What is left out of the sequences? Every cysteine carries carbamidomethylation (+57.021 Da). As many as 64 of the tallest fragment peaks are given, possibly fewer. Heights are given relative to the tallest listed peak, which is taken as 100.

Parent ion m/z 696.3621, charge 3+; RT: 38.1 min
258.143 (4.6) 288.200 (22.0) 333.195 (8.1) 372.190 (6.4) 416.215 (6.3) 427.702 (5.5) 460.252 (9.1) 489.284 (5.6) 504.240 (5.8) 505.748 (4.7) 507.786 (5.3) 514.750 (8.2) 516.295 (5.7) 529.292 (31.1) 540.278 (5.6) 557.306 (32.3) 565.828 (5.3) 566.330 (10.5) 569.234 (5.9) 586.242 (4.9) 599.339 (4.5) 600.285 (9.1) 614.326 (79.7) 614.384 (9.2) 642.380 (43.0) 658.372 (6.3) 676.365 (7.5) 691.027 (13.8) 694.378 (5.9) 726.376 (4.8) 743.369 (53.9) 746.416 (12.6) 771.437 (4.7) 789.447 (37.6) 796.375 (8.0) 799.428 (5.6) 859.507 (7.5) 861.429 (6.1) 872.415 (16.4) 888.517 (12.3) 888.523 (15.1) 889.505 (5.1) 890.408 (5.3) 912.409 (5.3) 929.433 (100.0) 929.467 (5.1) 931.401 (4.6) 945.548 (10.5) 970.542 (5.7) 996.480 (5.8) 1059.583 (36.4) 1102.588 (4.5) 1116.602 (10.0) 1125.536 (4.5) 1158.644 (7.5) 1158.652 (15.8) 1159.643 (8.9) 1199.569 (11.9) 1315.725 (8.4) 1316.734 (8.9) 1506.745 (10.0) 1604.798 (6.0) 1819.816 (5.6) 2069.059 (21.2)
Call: TKADILFVGNVGEEGPGDLR, 99%
Formula: C91H147N25O31
Precursor mass error: -2.4 ppm
Backbone bonds with an ion: 15 of 19
From protein: Aminoacyl-histidine dipeptidase (CCNA_03127, A0A0H3CE08)
Protein positions: 170-189
Organism: Caulobacter vibrioides
Matched peaks: 929.433 y9, 614.326 y6, 743.369 y7, 642.380 b6, 789.447 b7, 1059.583 b10, 557.306 y5, 529.292 b5, 288.200 y2, 872.415 y8, 1158.652 b11, 888.517 b8, 1199.569 y12, 945.548 b9, 614.384 a6, 600.285 y12 2+, 460.252 y4, 514.750 y10 2+, 372.190 y7 2+, 416.215 b4, 540.278 y5-NH3, 427.702 y8-H2O 2+, 912.409 y9-NH3, 929.467 y18 2+, 505.748 y10-H2O 2+, 771.437 b7-H2O, 599.339 b12-H2O 2+, 1125.536 y11-NH3

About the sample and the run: Sample organism: Caulobacter vibrioides NA1000. The sample: strain: NA1000; material: whole cells. Proteolysis was carried out with trypsin. Instrument: timsTOF Pro.